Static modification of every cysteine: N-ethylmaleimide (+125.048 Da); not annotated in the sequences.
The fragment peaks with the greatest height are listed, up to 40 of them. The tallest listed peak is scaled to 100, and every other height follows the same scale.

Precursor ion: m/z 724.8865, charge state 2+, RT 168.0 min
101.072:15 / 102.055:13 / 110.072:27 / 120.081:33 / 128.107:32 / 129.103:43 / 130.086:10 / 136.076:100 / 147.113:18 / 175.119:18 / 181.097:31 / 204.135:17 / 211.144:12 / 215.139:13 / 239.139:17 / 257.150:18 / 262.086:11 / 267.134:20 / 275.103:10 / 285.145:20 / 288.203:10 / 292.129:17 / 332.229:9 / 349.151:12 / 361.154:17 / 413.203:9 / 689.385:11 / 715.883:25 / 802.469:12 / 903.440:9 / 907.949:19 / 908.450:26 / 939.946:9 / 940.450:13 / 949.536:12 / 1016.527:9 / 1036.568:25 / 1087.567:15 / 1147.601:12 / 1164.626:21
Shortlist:
* (ac)-LEQSFIDELKGK (prob. 80%)
Assignments: y1 (147.113) | y2 (204.135) | y3 (332.229) | y6 (689.385) | y7 (802.469) | y8 (949.536) | y9 (1036.568) | y10 (1164.626) | b2 (285.145) | b3 (413.203) | y1-H2O (129.103) | y1-NH3 (130.086) | y10-NH3 (1147.601) | b2-H2O (267.134) | a1 (128.107) | a2 (257.150) | parent-H2O++ (715.883) | Q immonium (101.072) | E immonium (102.055) | F immonium (120.081)

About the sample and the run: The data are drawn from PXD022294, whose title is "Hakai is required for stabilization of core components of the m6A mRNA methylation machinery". The sample analysed here came from Drosophila melanogaster. Sample conditions: strain: S2R+; material: cells; genotype: control knockdown (lacZ dsRNA). Digestion protease: trypsin. Mass spectrometer Q Exactive Plus, fragmentation HCD.